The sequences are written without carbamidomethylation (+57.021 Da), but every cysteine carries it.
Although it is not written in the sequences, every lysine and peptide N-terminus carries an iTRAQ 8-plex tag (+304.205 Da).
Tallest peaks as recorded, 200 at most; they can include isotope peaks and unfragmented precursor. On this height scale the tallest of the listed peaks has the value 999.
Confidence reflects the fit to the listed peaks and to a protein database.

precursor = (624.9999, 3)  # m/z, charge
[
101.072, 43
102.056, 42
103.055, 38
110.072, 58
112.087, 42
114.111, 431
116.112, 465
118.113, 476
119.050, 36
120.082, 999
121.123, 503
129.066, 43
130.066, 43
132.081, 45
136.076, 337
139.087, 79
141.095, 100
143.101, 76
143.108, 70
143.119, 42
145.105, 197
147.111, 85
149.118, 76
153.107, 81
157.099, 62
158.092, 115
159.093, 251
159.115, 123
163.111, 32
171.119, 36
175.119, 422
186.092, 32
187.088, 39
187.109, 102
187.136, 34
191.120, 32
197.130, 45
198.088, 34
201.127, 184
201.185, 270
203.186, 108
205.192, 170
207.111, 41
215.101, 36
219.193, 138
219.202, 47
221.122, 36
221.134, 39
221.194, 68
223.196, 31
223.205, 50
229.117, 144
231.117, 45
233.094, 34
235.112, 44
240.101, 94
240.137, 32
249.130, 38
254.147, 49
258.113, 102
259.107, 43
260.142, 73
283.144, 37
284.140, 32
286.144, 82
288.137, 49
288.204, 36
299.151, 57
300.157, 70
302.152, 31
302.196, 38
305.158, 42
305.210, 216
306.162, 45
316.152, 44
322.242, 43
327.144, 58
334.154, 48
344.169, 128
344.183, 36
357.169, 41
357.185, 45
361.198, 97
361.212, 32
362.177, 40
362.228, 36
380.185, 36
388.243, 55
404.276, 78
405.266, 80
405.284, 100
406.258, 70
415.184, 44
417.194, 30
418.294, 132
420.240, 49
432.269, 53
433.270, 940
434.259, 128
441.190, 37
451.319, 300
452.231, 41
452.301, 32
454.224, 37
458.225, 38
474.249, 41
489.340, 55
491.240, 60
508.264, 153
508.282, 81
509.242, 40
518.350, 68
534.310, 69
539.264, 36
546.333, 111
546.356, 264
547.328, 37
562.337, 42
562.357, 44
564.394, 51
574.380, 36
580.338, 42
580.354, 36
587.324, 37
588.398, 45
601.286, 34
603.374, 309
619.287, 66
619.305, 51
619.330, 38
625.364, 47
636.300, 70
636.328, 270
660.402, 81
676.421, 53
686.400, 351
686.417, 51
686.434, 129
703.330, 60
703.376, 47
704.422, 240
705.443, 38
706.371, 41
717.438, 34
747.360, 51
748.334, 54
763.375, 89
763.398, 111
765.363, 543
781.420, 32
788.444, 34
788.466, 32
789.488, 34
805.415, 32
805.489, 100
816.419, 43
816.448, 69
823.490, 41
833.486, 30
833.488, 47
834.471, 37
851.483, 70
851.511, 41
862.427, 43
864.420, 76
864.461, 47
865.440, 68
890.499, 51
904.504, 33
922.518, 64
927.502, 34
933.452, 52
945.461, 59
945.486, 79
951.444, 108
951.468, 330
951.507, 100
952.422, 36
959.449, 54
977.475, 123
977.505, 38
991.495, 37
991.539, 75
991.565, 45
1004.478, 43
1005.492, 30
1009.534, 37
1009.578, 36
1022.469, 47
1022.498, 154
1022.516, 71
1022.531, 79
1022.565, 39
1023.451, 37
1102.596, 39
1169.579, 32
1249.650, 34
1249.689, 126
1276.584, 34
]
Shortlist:
1. QIGTFASVEQFWR - 0.99
Modifications: only the fixed ones | Theoretical neutral mass: 1871.9837 Da | Precursor error: -3.1 ppm | Matched intensity: 41% | Bond coverage: 12 of 12 | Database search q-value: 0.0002 | Source protein: Eukaryotic translation initiation factor 4E family member 2 (EIF4E2, A0ABI7ZB18) | Protein's organism: Felis catus | Neutral mass: 1871.978 Da
Peak annotations: {"175.119": "y1", "361.198": "y2", "508.264": "y3", "636.328": "y4", "765.363": "y5", "864.420": "y6", "951.468": "y7", "1022.498": "y8", "1169.579": "y9", "433.270": "b1", "546.356": "b2", "603.374": "b3", "704.422": "b4", "851.483": "b5", "922.518": "b6", "158.092": "y1-NH3", "344.169": "y2-NH3", "491.240": "y3-NH3", "619.305": "y4-NH3", "747.360": "y5-H2O", "748.334": "y5-NH3", "933.452": "y7-H2O", "1004.478": "y8-H2O", "686.417": "b4-H2O", "833.488": "b5-H2O", "834.471": "b5-NH3", "904.504": "b6-H2O", "991.539": "b7-H2O", "405.266": "a1", "518.350": "a2", "823.490": "a5", "619.330": "p-NH3 3+", "187.109": "internal SV", "229.117": "internal VE", "334.154": "internal FW", "112.087": "R-NH3 immonium", "159.093": "W immonium", "305.210": "tag ion", "114.111": "reporter ion", "116.112": "reporter ion", "118.113": "reporter ion", "121.123": "reporter ion"}

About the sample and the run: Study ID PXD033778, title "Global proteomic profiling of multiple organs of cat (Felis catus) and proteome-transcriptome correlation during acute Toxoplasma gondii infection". Species of origin: Felis catus. The protease used was trypsin. Measurements were performed with TripleTOF 5600 as the instrument.